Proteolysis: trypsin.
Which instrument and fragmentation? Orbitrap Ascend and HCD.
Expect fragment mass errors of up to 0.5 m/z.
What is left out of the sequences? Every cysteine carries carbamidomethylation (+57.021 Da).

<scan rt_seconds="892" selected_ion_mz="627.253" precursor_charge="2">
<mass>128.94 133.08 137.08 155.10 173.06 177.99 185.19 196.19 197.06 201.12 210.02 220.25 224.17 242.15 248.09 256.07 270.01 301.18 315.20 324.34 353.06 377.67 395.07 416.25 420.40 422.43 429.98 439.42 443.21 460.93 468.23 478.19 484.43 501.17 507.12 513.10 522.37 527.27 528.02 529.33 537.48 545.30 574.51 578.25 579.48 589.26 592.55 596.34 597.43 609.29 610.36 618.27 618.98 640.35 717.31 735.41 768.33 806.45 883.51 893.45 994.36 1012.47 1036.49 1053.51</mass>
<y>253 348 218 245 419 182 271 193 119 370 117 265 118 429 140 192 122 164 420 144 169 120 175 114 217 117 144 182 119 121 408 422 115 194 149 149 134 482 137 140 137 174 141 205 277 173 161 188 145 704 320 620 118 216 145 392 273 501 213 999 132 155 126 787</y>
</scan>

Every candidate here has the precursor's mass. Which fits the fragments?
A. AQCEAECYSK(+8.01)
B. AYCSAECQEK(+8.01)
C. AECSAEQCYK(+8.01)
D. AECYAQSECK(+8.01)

C.

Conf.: 99%
Peaks accounted for: 155.10 y1, 478.19 y3, 735.41 y5, 806.45 y6, 893.45 y7, 1053.51 y8, 527.27 y8++, 201.12 b2, 137.08 y1-H2O, 301.18 y2-NH3, 589.26 y4-NH3, 1036.49 y8-NH3, 501.17 b5-H2O, 173.06 a2, 618.27 precursor-H2O++